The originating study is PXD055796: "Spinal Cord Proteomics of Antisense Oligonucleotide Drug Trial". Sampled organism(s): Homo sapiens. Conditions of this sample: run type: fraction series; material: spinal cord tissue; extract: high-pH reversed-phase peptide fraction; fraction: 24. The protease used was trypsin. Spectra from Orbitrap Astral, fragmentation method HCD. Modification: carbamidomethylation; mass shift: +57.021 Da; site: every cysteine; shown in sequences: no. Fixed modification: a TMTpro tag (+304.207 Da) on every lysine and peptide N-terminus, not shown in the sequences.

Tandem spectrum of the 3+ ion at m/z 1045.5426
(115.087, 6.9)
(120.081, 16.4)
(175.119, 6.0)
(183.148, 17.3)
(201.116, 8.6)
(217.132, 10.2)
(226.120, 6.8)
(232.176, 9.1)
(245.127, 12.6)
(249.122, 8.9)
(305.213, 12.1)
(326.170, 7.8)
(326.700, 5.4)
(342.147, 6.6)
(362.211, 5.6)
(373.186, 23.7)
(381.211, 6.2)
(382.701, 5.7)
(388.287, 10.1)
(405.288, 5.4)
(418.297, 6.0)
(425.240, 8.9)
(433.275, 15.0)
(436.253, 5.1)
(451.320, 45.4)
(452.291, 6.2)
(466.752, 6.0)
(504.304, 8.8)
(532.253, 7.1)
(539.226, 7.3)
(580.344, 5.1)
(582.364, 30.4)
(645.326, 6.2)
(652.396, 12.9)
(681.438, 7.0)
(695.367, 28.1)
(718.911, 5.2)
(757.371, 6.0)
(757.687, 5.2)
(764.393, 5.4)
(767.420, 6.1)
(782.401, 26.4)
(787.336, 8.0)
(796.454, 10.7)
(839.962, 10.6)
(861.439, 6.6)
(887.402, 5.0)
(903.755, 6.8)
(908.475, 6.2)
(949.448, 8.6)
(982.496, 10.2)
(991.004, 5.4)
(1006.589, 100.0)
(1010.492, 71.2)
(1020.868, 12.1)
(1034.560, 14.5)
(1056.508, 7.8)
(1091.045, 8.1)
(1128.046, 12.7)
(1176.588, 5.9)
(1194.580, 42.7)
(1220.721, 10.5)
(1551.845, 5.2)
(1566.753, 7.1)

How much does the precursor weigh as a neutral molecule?
3133.606 Da, where the mass equals 3 times (m/z − 1.00728).

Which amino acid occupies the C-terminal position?
Residue: lysine (K).

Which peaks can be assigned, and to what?
y1 +K = 451.320; y2 +M = 582.364; y3 +V = 681.438; y4 +D = 796.454; y6 +PL = 1006.589; y8 +TL = 1220.721; b1 +Q = 433.275; b2 +F = 580.344; b3 +D = 695.367; b4 +S = 782.401; b6 +PM = 1010.492; b8 +PS = 1194.580; b11 +PFQ = 1566.753; y10-H2O++ = 718.911; y12-NH3 = 1551.845; y13-H2O++ = 839.962; b4-H2O = 764.393; b5-H2O = 861.439; b8-H2O = 1176.588; a6 = 982.496; internal PF-CO = 217.132; internal PF = 245.127; internal FT = 249.122; internal PLD = 326.170; internal PFQ = 373.186; internal PLDV = 425.240; imm. F = 120.081; tag ion = 305.213

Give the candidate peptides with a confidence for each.
QFDSPMPSPFQGGSFTLPLDVMK 99%

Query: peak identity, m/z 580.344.
The peak at m/z 580.344 belongs to b2, i.e. the first 2 residues (QF), charge 1+.